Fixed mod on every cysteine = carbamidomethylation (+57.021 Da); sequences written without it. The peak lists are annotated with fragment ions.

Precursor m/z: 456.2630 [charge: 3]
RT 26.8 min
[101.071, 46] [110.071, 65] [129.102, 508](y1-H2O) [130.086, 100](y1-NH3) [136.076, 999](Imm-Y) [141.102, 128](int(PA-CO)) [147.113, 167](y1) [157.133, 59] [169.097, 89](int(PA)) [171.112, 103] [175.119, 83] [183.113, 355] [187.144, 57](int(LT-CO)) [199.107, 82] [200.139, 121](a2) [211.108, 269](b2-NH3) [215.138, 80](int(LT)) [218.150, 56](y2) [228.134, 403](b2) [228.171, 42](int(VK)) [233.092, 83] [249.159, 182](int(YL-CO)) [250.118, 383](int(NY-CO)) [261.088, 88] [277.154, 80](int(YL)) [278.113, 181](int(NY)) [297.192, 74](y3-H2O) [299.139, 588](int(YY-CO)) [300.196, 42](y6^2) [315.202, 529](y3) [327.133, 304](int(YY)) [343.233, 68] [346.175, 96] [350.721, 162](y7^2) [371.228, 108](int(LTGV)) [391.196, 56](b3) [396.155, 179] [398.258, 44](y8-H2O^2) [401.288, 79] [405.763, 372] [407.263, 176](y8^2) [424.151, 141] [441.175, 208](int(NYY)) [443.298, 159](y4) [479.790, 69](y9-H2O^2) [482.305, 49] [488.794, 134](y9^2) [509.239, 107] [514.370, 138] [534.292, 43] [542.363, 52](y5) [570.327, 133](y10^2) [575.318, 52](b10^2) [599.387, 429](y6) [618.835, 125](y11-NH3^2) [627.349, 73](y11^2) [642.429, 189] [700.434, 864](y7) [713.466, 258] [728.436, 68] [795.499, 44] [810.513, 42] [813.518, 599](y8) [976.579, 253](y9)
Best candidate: LNYYLTGVKPAK
Est. probability: 99%
Modifications: none | Molecular formula: C65H103N15O17 | Calculated mass: 1365.7656 Da | Precursor error: +1.1 ppm | Cleavages seen: 11 of 11 | Protein's organism: Nezara viridula | Measured neutral mass: 1365.767 Da | Residues whose order the peaks leave open: none
Further peaks fit a co-eluting peptide: TPAQILIR, 2+, precursor 456.29. Ions: y1 (175.119); b2 (199.107); y3 (401.288); y4 (514.370); y5 (642.429); y6 (713.466)

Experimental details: The biological source of the sample is Nezara viridula. Recorded for this sample: material: salivary glands; sex and stage: mature female; extract: soluble protein extract, trypsin digest. The digestion used trypsin. Acquisition instrument: Q Exactive Plus.